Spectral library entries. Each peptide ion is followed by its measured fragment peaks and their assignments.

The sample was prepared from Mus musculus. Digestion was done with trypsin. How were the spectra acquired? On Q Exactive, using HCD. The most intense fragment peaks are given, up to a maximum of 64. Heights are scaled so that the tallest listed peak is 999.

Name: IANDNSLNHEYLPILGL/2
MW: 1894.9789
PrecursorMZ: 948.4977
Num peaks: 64
132.101 156 y1
136.075 145 imm(Y)
138.054 70
143.117 142
171.112 253 y2-H2O
172.060 290
183.149 966
185.128 110 b2
189.123 150 y2
211.144 960
241.082 82
256.166 81
259.092 612
301.103 397
302.207 286 y3
307.143 121
324.228 348 internal LPI
381.250 112 internal PILG
402.150 81
430.145 999
511.200 102
512.345 455 y5
525.221 80
543.230 792
591.256 164
598.232 106
614.266 988
622.294 87
655.255 338
684.818 71
685.303 619
706.284 135
741.349 67 b13 2+
770.281 220
798.389 156
821.315 154
885.302 257
934.400 109
935.397 160
979.457 92 b9
998.389 275
1033.469 104
1034.469 134
1097.461 203
1098.464 230
1108.497 244 b10
1110.275 70
1112.527 92
1147.542 96
1200.535 90
1210.542 134
1218.602 78
1254.550 100 b11-NH3
1271.564 604 b11
1281.587 68
1282.575 87
1283.586 96
1289.635 71
1353.618 121
1357.651 113
1367.641 128
1384.655 761 b12
1452.704 69
1594.780 142 b14
Est. probability: 99%

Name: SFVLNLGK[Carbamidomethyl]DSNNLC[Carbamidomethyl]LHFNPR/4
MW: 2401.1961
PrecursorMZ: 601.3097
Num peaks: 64
133.043 16 imm(C(cam))
141.102 20
144.081 28
162.092 72
175.119 33 y1
183.113 29
185.165 121 internal VL-CO
186.123 19
200.140 84 internal LN-CO
207.113 999 a2
211.108 18
213.160 72 internal VL
219.149 39 internal FV-CO
226.119 45
228.135 114 internal LN
235.108 397 b2
247.145 19 internal FV
255.146 19 y2-NH3
272.172 92 y2
327.203 96 internal VLN
334.176 90 b3
335.675 76 y5 2+
358.174 19 internal GK[Carbamidomethyl]D
386.215 84 y3
392.219 18 y6 2+
472.232 24 y7 2+
528.779 19 y8 2+
533.284 166 y4
576.947 34 y14 3+
585.801 19 y9 2+
614.643 38 y15 3+
614.973 50 y15 3+ 13C
647.319 22
652.658 61 y16 3+
670.343 224 y5
673.293 26
678.295 17
684.682 19
686.338 32 y11 2+
690.351 83 y17 3+
723.376 40 y18 3+
735.339 23 y12-NH3 2+
743.848 76 y12 2+
768.367 17
769.365 17
783.427 117 y6
786.375 45
807.336 20
836.405 29 y13 2+
856.404 23 y14-NH3 2+
864.916 112 y14 2+
882.444 17
900.427 29
921.459 42 y15 2+
943.458 162 y7
970.484 19
978.480 24 y16 2+
978.985 32 y16 2+ 13C
1013.501 29
1056.546 38 y8
1112.576 20
1170.594 20 y9
1371.678 18
1487.700 19
Est. probability: 90%

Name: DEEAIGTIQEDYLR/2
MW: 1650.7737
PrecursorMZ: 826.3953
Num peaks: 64
136.075 23 imm(Y)
157.133 33 internal AI-CO
175.119 110 y1
181.060 31
183.112 29
185.128 18 internal AI
197.127 14
199.070 35
200.138 19
201.086 93 internal EA
210.123 14
217.082 214 a2
227.065 26 b2-H2O
228.134 17
241.082 23 internal EE-H2O
245.076 440 b2
245.102 20
254.150 16
259.091 16 internal EE
288.202 25 y2
296.162 14 internal EAI-H2O
312.119 29 internal EEA-H2O
314.171 18 internal EAI
325.188 14
330.129 34 internal EEA
339.240 16
340.113 24
346.125 25 a3
356.108 56 b3-H2O
358.124 44
367.124 15
373.135 19 internal QED
374.119 447 b3
374.167 21
411.187 17
417.160 18 a4
427.145 118 b4-H2O
445.156 472 b4
451.266 119 y3
513.222 29
530.249 26 a5
558.242 25 b5
566.292 54 y4
615.267 14 b6
695.336 73 y5
698.298 18 b7-H2O
805.388 20 y6-H2O
806.369 29 y6-NH3
823.392 201 y6
905.415 17
931.958 17
936.477 140 y7
1020.531 15
1037.528 140 y8
1076.537 109 y9-H2O
1094.548 999 y9
1107.586 22
1149.543 22
1189.615 32 y10-H2O
1207.633 216 y10
1260.655 14 y11-H2O
1278.676 89 y11
1407.719 18 y12
1408.695 15
Est. probability: 99%

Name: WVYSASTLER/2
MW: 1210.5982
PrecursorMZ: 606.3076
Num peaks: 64
130.065 131
132.081 55
136.075 101 imm(Y)
144.080 19
158.092 18 y1-NH3
159.092 252 imm(W)
169.133 25
170.060 102
173.128 46
175.119 108 y1
184.111 25
186.127 139
187.086 78
196.112 26
196.144 108
197.128 82
201.123 24
213.138 97
214.122 14
214.155 181
223.107 20 internal YS-CO
224.139 64
225.123 14
232.139 26
233.092 14 internal YS-H2O
241.133 372
241.158 17
242.152 18
248.106 18
251.102 16 internal YS
258.131 14
258.160 794 a2
269.127 79
286.155 217 b2
308.161 20
325.188 42
326.171 49
329.146 14
343.196 21
379.234 36
397.244 15
404.197 24
411.235 20
417.244 18 y3
428.260 167
430.193 15
449.220 16 b3
518.293 32 y4
541.346 197
541.427 13
597.337 44
653.328 15
654.326 16
656.371 59
676.362 127 y6
745.380 17 y7-H2O
753.388 21
763.393 326 y7
770.415 164
869.480 59
908.446 60 b8
926.457 999 y8
970.531 223
1025.527 160 y9
Est. probability: 99%